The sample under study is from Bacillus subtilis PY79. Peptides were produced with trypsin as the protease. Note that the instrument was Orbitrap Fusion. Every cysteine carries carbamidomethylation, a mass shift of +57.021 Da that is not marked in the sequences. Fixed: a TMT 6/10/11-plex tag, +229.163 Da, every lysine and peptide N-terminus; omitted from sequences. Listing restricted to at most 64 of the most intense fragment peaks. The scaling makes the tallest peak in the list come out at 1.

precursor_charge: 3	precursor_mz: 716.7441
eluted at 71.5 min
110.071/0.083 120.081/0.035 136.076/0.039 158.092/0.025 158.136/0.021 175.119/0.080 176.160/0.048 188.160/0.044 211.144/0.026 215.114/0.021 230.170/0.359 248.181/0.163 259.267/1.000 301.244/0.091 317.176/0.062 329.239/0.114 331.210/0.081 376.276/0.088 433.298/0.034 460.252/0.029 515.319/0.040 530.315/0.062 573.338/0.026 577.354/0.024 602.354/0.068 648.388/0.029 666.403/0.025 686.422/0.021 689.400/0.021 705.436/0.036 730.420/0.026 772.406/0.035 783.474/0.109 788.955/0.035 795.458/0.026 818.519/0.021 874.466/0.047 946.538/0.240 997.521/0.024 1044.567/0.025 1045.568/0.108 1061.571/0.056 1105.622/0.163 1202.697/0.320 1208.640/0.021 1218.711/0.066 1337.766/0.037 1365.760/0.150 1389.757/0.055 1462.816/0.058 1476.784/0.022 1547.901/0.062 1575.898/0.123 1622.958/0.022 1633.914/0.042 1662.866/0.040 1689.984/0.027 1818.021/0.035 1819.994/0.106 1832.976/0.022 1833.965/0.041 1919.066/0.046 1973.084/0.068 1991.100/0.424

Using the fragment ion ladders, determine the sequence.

Since the precursor at m/z 716.7441 has charge 3+, its neutral mass is 2147.210 Da.

y series from the C-terminal end, starting value H2O + H+ (19.018):
y1 175.119: +156.101 = R
y(n) 331.210: +156.091 = a gap (could be R, or G + V, in either order)
y(n) 460.252: +129.042 = E
y(n) 573.338: +113.086 = L/I
y(n) 686.422: +113.084 = L/I
y(n) 783.474: +97.052 = P
y(n) 946.538: +163.064 = Y
y(n) 1061.571: +115.033 = D
y(n) 1633.914: +572.343 = a gap, left open
y(n) 1819.994: +186.080 = W
Subtracting the last y ion from MH+: 328.22 = V with the terminal +229.16

For the b series, read from the N-terminus and start from a proton (1.007):
b1 329.239: +328.232 = V with the terminal +229.16
b2 515.319: +186.080 = W
b3 602.354: +87.035 = S
b(n) 1202.697: +600.343 = a gap, left open
b(n) 1365.760: +163.063 = Y
b(n) 1462.816: +97.056 = P
b(n) 1575.898: +113.082 = L/I
b(n) 1818.021: +242.123 = a gap (could be E + L/I, in either order)
End of the b ladder to MH+ - H2O: 312.19 = maybe R + R

Across the two ladders, b 602.354 to the complement of y 1061.571: 485.30 = a gap (could be K(+229.16) + Q, in either order)

Sequence with mass gaps: VWS<485.30>DYPLLE<156.091>R. L is written for L/I.

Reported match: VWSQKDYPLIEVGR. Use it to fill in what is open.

The gap of 485.30 is QK[+229.1629], calculated 485.316.
The gap of 156.091 is VG, calculated 156.090.
Its calculated mass is 2147.214 Da, and the precursor gives 2147.210.

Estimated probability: 99%
Fragment ions: 175.119 y1, 331.210 y3, 460.252 y4, 573.338 y5, 686.422 y6, 783.474 y7, 946.538 y8, 1061.571 y9, 1633.914 y12, 1819.994 y13, 329.239 b1, 515.319 b2, 602.354 b3, 1202.697 b6, 1365.760 b7, 1462.816 b8, 1575.898 b9, 1818.021 b11, 158.092 y1-NH3, 215.114 y2-NH3, 301.244 a1, 1337.766 a7, 1547.901 a9, 136.076 Y immonium, 230.170 cleaved tag